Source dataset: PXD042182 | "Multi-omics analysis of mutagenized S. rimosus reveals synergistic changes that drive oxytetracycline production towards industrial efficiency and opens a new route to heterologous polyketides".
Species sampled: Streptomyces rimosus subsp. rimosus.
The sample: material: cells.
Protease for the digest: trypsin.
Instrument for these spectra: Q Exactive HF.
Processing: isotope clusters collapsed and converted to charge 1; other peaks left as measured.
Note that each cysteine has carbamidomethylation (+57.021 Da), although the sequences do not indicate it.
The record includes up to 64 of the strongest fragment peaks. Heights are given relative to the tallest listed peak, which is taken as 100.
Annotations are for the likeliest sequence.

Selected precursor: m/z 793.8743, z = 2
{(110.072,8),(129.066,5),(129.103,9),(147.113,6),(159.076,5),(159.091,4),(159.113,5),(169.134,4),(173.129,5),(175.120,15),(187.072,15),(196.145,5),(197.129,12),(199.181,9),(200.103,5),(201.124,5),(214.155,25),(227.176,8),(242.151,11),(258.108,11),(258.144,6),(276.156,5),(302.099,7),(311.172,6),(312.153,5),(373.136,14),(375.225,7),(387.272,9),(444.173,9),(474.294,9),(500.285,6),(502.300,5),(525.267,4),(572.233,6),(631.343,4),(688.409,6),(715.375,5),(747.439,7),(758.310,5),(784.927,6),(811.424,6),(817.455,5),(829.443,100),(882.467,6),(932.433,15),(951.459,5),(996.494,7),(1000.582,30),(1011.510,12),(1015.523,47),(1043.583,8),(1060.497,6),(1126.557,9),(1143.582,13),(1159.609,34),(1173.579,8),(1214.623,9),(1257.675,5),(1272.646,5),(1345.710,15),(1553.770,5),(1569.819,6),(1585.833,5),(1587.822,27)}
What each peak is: 159.076 is a2, 159.091 is Imm-W, 175.120 is y1, 187.072 is b2, 200.103 is AQ internal, 258.108 is b3, 302.099 is DAD internal, 373.136 is b4, 387.272 is y3, 444.173 is b5, 502.300 is y4, 572.233 is b6, 631.343 is y5, 758.310 is b7, 829.443 is y7, 1015.523 is y8, 1126.557 is y9-NH3, 1143.582 is y9, 1214.623 is y10
Sequences that fit:
* ADADAQWPTEDVIR - firm, 99%
Modifications: none; Calculated mass: 1585.7372 Da; Precursor error: -2.0 ppm; Explained intensity: 42%; Backbone bonds with an ion: 10 of 13; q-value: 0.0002; Organism: Streptomyces rimosus; Observed mass: 1585.734 Da